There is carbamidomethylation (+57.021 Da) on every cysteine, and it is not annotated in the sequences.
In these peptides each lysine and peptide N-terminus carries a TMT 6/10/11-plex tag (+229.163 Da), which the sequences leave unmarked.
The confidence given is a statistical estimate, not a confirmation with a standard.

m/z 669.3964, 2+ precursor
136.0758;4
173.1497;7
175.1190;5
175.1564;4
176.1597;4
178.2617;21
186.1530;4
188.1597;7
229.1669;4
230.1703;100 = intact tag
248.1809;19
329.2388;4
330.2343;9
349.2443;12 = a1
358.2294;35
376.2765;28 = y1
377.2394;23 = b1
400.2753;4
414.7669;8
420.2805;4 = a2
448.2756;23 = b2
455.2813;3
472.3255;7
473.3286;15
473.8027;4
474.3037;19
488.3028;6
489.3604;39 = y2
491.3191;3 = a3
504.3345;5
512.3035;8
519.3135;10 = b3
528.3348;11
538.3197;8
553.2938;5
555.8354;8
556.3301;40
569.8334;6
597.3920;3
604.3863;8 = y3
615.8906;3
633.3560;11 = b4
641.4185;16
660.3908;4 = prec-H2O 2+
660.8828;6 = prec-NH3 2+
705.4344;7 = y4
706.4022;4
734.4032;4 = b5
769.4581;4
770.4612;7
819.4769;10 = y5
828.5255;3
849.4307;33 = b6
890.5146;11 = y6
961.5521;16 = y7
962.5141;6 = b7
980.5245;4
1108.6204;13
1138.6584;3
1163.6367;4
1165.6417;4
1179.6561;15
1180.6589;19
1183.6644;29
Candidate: FAANTDLK [0.99]
Modified residues: only the fixed ones
Molecular formula: C55[13C]8H102N12[15N]2O17
Calculated monoisotopic mass: 1336.7756 Da
Mass error: +1.9 ppm
Share of listed intensity explained: 46%
Backbone bonds with an ion: 7 of 7
Protein: ADP-dependent glucokinase (Adpgk, G3HEJ5)
Residues: 167-174
Protein's organism: Cricetulus griseus
Order not shown by the fragments: none

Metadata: The sample was taken from Cricetulus griseus. Experimental condition: tmt channels: CHO-K1-IgG cells, CHL-YN-IgG cells, lung tissue (triplicates); fraction: 12. The digestion used trypsin. Fragment spectra were generated by HCD and measured on Orbitrap Fusion Lumos.